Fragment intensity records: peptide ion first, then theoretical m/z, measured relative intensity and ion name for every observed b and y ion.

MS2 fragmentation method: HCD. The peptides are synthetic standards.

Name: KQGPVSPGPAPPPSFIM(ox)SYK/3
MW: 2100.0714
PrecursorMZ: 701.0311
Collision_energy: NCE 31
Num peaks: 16
147.113 130 y1+
411.235 33 b4+
424.735 38 b9++
460.253 49 b10++
494.744 127 y8++
508.780 102 b11++
510.303 39 b5+
543.270 682 y9++
591.797 999 y10++
597.336 180 b6+
751.410 409 b8+
894.455 54 y17++
919.500 892 b10+
988.481 410 y8+
1085.534 507 y9+
1182.586 420 y10+

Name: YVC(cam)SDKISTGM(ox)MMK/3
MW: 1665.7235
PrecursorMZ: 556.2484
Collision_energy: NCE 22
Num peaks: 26
147.113 13 y1+
263.139 168 b2+
278.153 4 y2+
357.653 12 y6++
377.165 4 b6++
401.169 10 y7++
423.170 31 b3+
433.707 10 b7++
457.711 6 y8++
477.223 14 b8++
521.758 9 y9++
527.747 6 b9++
556.258 999 b10++
579.272 14 y10++
613.251 43 y5+
622.788 103 y11++
625.229 8 b5+
695.296 6 b12++
702.803 961 y12++
714.298 42 y6+
752.337 104 y13++
753.324 51 b6+
801.330 69 y7+
866.408 11 b7+
914.414 12 y8+
953.440 9 b8+

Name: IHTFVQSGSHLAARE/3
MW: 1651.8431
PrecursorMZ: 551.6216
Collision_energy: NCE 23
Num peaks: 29
148.060 43 y1+
251.150 585 b2+
304.162 6 y2+
348.693 34 y6++
352.198 81 b3+
363.700 5 b6++
375.199 22 y3+
392.209 7 y7++
420.720 14 y8++
446.236 75 y4+
464.236 24 y9++
499.266 14 b4+
528.265 58 y10++
547.773 64 b10++
559.320 67 y5+
577.799 115 y11++
598.335 17 b5+
604.315 33 b11++
639.833 10 b12++
651.333 177 y12++
696.379 17 y6+
701.857 999 y13++
753.402 6 b14++
770.387 23 y14++
783.411 7 y7+
840.432 13 y8+
927.464 20 y9+
957.479 9 b9+
1055.523 11 y10+

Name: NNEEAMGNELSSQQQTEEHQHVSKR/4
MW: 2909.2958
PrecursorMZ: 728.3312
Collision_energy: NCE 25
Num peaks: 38
175.119 25 y1+
229.093 233 b2+
358.136 166 b3+
390.246 20 y3+
446.249 11 y7++
487.178 99 b4+
489.314 13 y4+
502.918 20 y12+++
510.770 18 y8++
545.605 29 y13+++
558.215 102 b5+
574.615 70 y14+++
575.292 56 y9++
603.626 95 y15+++
625.815 114 y10++
641.321 78 y16+++
684.335 17 y17+++
689.256 72 b6+
689.845 108 y11++
722.349 51 y18+++
741.356 211 y19+++
746.277 25 b7+
753.874 199 y12++
785.036 221 y20+++
808.716 263 y21+++
817.903 130 y13++
851.730 148 y22+++
860.320 34 b8+
861.419 371 y14++
894.744 115 y23+++
904.935 999 y15++
961.477 213 y16++
989.363 153 b9+
1025.999 58 y17++
1083.020 19 y18++
1102.447 13 b10+
1111.531 74 y19++
1177.051 19 y20++

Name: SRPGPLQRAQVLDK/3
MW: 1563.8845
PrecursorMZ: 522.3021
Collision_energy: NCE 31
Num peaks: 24
147.113 335 y1+
244.140 115 b2+
248.137 32 b5++
262.140 254 y2+
304.679 35 b6++
368.709 15 b7++
375.224 65 y3+
398.215 35 b4+
446.759 43 b8++
474.292 28 y4+
479.277 6 y8++
482.278 30 b9++
495.267 7 b5+
546.307 240 b10++
584.346 20 y10++
595.841 380 b11++
602.351 17 y5+
608.352 22 b6+
612.857 13 y11++
652.383 518 b12++
661.383 270 y12++
673.388 27 y6+
709.897 999 b13++
736.410 6 b7+